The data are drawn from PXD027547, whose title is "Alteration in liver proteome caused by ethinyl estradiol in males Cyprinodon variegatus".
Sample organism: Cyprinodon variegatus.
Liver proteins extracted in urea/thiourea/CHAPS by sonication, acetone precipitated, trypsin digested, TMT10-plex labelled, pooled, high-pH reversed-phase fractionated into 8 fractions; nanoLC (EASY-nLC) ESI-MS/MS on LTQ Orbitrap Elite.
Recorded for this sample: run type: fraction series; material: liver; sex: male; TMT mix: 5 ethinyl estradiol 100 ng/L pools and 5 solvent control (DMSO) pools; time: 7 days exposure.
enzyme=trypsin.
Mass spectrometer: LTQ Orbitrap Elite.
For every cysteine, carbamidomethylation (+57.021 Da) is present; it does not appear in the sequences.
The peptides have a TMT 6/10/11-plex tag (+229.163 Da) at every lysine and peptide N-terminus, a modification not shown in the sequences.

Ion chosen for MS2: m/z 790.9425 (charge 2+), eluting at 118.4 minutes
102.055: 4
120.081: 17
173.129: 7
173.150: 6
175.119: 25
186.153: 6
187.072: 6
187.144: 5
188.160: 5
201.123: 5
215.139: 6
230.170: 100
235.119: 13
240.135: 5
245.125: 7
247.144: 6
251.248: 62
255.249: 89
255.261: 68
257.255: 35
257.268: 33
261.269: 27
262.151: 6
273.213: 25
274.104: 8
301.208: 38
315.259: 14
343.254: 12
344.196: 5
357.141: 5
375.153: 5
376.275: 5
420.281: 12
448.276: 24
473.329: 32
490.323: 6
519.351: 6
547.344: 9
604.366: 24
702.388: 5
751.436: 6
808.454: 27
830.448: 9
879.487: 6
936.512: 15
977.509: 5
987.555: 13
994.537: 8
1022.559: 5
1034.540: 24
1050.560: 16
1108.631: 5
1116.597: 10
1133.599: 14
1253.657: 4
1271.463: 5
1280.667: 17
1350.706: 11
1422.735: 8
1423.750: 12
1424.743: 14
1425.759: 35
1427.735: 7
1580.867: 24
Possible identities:
* AFVGFGAGNVAVSR | confident
Precursor mass error: +1.9 ppm
Backbone bonds with an ion: 11 of 13
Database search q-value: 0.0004
Protein: Major facilitator superfamily domain containing 8 (A0A3Q2CDI7)
Position in protein: 135-148
Species: Cyprinodon variegatus
Assignments: 120.081 (immonium F), 175.119 (y1), 230.170 (cleaved tag), 245.125 (y2-NH3), 262.151 (y2), 273.213 (a1), 301.208 (b1), 344.196 (y3-NH3), 420.281 (a2), 448.276 (b2), 519.351 (a3), 547.344 (b3), 604.366 (b4), 702.388 (y7), 751.436 (b5), 808.454 (b6), 830.448 (y9), 879.487 (b7), 936.512 (b8), 977.509 (y10), 1022.559 (a9), 1034.540 (y11), 1050.560 (b9), 1133.599 (y12), 1280.667 (y13), 1580.867 (prec)